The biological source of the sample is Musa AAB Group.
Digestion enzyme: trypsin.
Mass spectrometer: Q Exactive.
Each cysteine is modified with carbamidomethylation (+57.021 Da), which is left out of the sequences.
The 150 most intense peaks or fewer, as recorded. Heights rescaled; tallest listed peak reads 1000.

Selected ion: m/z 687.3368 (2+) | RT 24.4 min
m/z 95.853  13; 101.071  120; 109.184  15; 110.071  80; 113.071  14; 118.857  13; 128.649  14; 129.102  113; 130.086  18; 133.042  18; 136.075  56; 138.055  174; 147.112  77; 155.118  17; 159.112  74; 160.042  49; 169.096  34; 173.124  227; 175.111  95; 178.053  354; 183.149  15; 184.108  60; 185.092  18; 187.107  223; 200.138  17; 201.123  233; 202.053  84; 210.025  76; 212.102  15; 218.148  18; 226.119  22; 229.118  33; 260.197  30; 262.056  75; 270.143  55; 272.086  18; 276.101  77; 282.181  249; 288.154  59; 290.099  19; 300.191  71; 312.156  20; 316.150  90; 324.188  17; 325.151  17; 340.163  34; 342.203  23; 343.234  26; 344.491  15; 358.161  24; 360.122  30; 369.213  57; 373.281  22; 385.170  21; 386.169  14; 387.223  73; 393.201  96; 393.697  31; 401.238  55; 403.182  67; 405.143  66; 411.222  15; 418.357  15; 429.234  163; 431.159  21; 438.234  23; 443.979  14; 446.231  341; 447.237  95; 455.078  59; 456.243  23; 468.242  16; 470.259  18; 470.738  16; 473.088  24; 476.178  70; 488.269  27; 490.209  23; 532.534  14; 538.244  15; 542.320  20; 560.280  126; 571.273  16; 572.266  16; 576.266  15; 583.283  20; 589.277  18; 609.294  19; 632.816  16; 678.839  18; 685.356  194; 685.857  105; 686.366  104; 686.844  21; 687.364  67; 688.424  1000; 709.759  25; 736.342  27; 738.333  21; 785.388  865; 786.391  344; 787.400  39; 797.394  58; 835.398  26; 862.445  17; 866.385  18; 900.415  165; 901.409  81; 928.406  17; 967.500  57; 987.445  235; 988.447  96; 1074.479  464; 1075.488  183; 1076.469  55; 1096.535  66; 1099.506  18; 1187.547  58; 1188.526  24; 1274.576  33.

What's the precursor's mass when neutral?
The m/z less the proton mass (1.00728), all multiplied by 2, is 1372.659 Da.

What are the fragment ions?
101.071 -> imm Q; 159.112 -> a2; 169.096 -> b2-H2O; 184.108 -> internal NP-CO; 185.092 -> internal PS; 187.107 -> b2; 201.123 -> internal SI; 212.102 -> internal NP; 226.119 -> internal PQ; 270.143 -> internal SIS-H2O; 272.086 -> internal SSD-H2O; 282.181 -> b3-H2O; 288.154 -> internal SIS; 290.099 -> internal SSD; 300.191 -> b3; 340.163 -> internal PQN; 369.213 -> b4-H2O; 386.169 -> internal NPSS; 387.223 -> b4; 393.201 -> y7++; 403.182 -> internal ISSD; 446.231 -> y4; 447.237 -> y4 isotope; 456.243 -> b5-H2O; 560.280 -> y5; 571.273 -> b6-H2O; 589.277 -> b6; 785.388 -> y7; 786.391 -> y7 isotope; 787.400 -> y7 2nd isotope; 900.415 -> y8; 987.445 -> y9; 988.447 -> y9 isotope; 1074.479 -> y10; 1075.488 -> y10 isotope

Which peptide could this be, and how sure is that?
VSISSDPQNPSSR
Confidence: near certain